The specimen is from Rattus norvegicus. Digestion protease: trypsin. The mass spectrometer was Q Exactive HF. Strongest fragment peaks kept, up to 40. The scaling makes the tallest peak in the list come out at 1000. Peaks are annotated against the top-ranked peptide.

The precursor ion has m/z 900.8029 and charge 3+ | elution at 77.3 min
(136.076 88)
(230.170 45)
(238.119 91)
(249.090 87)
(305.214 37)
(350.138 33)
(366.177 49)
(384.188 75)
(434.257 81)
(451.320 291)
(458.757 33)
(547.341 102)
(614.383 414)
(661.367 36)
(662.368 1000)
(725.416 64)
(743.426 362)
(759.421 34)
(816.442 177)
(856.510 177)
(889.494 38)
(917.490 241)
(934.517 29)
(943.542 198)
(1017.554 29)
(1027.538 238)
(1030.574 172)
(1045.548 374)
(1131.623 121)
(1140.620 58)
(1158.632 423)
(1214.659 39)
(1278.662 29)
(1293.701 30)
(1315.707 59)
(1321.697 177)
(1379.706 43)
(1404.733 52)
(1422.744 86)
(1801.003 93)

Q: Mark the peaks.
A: 451.320 [y1+ +K(+304.21)] | 614.383 [y2+ +Y] | 743.426 [y3+ +E] | 856.510 [y4+ +L] | 943.542 [y5+ +S] | 1030.574 [y6+ +S] | 1131.623 [y7+ +T] | 1278.662 [y8+ +M(+15.99)] | 1379.706 [y9+ +T] | 434.257 [b1+ +(+304.21)-E] | 547.341 [b2+ +I] | 662.368 [b3+ +D] | 759.421 [b4+ +P] | 816.442 [b5+ +G] | 917.490 [b6+ +T] | 1045.548 [b7+ +Q] | 1158.632 [b8+ +L] | 1321.697 [b9+ +Y] | 1422.744 [b10+ +T] | 725.416 [y3-H2O+] | 1214.659 [y8-CH4SO+] | 1315.707 [y9-CH4SO+] | 1027.538 [b7-H2O+] | 1140.620 [b8-H2O+] | 1404.733 [b10-H2O+] | 889.494 [a6+] | 1017.554 [a7+] | 1293.701 [a9+] | 249.090 [int TM(+15.99)] | 350.138 [int TM(+15.99)T] | 384.188 [int PGTQ] | 136.076 [immonium Y] | 305.214 [intact tag]

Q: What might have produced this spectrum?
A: {"(+304.21)-EIDPGTQLYTM(+15.99)TSSLEYK(+304.21)": "confident, 99%"}

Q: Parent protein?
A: CD166 antigen (Alcam, O35112), residues 191 to 208.

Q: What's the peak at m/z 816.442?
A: That's b5+ at m/z 816.442, in other words the first 5 residues (EIDPG), charge 1+.